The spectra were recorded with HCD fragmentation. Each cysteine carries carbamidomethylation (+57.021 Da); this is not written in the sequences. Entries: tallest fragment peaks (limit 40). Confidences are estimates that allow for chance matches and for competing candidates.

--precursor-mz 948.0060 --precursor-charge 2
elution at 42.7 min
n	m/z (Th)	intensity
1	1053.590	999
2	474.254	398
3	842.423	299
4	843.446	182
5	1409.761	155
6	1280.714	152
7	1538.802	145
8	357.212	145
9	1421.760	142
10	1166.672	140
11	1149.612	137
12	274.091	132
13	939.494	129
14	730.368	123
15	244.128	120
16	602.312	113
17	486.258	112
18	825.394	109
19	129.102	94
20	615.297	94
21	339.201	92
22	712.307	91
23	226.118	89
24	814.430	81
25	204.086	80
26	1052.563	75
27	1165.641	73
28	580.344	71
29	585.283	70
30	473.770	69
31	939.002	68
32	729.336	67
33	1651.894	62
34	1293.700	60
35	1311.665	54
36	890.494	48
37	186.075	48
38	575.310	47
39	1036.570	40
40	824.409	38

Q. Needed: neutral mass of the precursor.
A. Computed: 1893.997 Da. Method: (m/z − 1.00728) × 2.

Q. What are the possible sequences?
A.
* DKLEENLPILQQPTEK	99%

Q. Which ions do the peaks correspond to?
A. 129.10 y1-H2O; 226.12 b2-H2O; 244.13 b2; 339.20 b3-H2O; 357.21 b3; 474.25 y4; 486.26 b4; 580.34 PILQQ internal; 585.28 y5-NH3; 602.31 y5; 615.30 b5; 712.31 b6-NH3; 729.34 b6; 730.37 y6; 814.43 a7; 824.41 b7-H2O; 825.39 b7-NH3; 842.42 b7; 843.45 y7; 890.49 y15²⁺; 939.00 prec-H2O²⁺; 1036.57 y9-NH3; 1052.56 b9; 1053.59 y9; 1165.64 b10; 1166.67 y10; 1280.71 y11; 1293.70 b11; 1409.76 y12; 1421.76 b12; 1538.80 y13; 1651.89 y14

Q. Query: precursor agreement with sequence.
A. theoretical_mz=948.0097; error=-3.9 ppm.

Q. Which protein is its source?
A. Perilipin-3 (PLIN3, O60664), residues 101 to 116.

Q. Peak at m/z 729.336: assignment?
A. What appears at m/z 729.336 is b6, namely the first 6 residues (DKLEEN), charge 1+.